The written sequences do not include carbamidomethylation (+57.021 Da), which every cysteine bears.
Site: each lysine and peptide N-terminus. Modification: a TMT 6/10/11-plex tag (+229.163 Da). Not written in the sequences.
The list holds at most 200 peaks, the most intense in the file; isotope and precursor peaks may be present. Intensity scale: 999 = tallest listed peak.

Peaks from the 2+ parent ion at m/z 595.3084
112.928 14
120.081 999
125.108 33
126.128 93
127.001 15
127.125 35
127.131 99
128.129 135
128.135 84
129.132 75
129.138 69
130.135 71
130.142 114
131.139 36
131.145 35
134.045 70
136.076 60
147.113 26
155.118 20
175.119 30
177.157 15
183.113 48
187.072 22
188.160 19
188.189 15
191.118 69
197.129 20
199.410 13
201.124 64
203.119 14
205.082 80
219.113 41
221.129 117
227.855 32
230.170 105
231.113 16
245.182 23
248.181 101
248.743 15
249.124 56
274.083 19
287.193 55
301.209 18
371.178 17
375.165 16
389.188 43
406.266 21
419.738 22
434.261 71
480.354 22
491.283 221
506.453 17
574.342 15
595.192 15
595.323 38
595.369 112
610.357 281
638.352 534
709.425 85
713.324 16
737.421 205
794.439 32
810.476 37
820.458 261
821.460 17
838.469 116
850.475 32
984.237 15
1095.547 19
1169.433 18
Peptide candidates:
#1 GFGFVTFAD - 99%
Modified residues: only the fixed ones | Formula: C55[13C]4H81N10[15N]O15 | Precursor error: +0.4 ppm | Cleavages seen: 8 of 8 | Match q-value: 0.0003 | Measured neutral mass: 1188.602 Da
Ion assignments: y1 = 134.045 | y2 = 205.082 | b1 = 287.193 | b2 = 434.261 | b3 = 491.283 | b4 = 638.352 | b5 = 737.421 | b6 = 838.469 | y2-H2O = 187.072 | b6-H2O = 820.458 | a2 = 406.266 | a4 = 610.357 | a5 = 709.425 | a6 = 810.476 | int VT-H2O = 183.113 | int FA-CO = 191.118 | int VT = 201.124 | int FA = 219.113 | int TF-CO = 221.129 | int TF-H2O = 231.113 | int TF = 249.124 | Imm-F = 120.081 | cleaved tag = 230.170 | reporter ion = 126.128 | reporter ion = 127.125 | reporter ion = 127.131 | reporter ion = 128.129 | reporter ion = 128.135 | reporter ion = 129.132 | reporter ion = 129.138 | reporter ion = 130.135 | reporter ion = 130.142 | reporter ion = 131.139 | reporter ion = 131.145 | b6-H2O M+1 = 821.460

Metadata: The specimen is from Drosophila melanogaster. The sample: extract: iPOND streptavidin pull-down of EdU-labelled nascent chromatin; multiplexed conditions: EdU pulse and thymidine chase replicates. Proteins were subjected to digestion with trypsin. The spectra were recorded with HCD fragmentation.